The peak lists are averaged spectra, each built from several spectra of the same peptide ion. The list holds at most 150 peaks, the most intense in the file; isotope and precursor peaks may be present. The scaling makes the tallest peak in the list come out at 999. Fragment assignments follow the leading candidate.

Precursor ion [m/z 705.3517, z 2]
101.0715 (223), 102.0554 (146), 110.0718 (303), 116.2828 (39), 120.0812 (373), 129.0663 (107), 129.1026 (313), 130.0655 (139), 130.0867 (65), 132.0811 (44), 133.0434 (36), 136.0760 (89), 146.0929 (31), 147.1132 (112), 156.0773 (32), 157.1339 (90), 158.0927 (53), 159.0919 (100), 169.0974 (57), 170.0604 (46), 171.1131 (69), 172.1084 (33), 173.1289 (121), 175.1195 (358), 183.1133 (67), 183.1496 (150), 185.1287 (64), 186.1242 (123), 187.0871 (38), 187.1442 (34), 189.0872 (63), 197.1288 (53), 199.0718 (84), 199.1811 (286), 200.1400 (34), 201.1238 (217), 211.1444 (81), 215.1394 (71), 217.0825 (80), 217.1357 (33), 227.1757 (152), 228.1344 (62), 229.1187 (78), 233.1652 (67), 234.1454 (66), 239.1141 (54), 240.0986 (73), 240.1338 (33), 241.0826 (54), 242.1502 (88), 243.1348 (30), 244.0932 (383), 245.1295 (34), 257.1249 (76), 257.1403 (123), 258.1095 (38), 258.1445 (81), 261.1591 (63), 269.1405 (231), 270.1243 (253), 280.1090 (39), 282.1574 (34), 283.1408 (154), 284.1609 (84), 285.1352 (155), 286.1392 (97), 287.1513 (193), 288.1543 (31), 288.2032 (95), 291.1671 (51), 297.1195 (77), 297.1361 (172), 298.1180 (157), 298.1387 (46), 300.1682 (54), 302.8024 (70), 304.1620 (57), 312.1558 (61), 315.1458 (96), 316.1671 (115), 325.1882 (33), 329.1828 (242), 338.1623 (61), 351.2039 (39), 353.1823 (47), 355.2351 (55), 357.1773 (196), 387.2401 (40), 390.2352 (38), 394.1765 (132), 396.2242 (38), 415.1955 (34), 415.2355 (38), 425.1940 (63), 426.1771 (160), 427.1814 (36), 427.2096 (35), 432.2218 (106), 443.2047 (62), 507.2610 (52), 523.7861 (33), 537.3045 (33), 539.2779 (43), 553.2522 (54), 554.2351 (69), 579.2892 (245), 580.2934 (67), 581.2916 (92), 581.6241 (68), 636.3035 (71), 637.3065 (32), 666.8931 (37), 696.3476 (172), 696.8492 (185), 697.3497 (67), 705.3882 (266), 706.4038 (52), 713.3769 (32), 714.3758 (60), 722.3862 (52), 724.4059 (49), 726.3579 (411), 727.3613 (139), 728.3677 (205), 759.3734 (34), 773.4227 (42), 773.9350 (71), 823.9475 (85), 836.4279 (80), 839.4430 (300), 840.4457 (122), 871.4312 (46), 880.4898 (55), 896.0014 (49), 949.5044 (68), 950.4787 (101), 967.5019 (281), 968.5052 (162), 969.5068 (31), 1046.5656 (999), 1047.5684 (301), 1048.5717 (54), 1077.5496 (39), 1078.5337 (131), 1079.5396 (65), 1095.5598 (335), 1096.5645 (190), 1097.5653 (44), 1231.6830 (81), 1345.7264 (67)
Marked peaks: y1+ +R at 175.1195, y2+ +E at 304.1620, y3+ +Q at 432.2218, y4+ +F at 579.2892, y5+ +F at 726.3579, y6+ +L at 839.4430, y7+ +Q at 967.5019, y8+ +Q at 1095.5598, b2+ +QW at 315.1458, b3+ +Q at 443.2047, y1-NH3+ at 158.0927, y7-NH3+ at 950.4787, y8-H2O+ at 1077.5496, y8-NH3+ at 1078.5337, y8-H2O++ at 539.2779, b2-H2O+ at 297.1361, b2-NH3+ at 298.1180, b3-H2O+ at 425.1940, b3-NH3+ at 426.1771, b4-H2O+ at 553.2522, b4-NH3+ at 554.2351, a1+ at 101.0715, a2+ at 287.1513, precursor-H2O++ at 696.3476, E immonium at 102.0554, F immonium at 120.0812, W immonium at 159.0919, a2+ 13C at 288.1543, b2-H2O+ 13C at 298.1387, b3-NH3+ 13C at 427.1814, y4+ 13C at 580.2934, precursor-H2O++ 13C at 696.8492, precursor-H2O++ 13C2 at 697.3497, y5+ 13C at 727.3613, y6+ 13C at 840.4457, y7+ 13C at 968.5052, y7+ 13C2 at 969.5068, y8-NH3+ 13C at 1079.5396, y8+ 13C at 1096.5645, y8+ 13C2 at 1097.5653
Ranked matches:
1. QWQQLFFQER | 99%
Molecular formula: C66H92N18O17; Bonds covered: 8 of 9; Protein's organism: Escherichia coli

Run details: The sample is from Escherichia coli. Tandem mass spectra were obtained by HCD.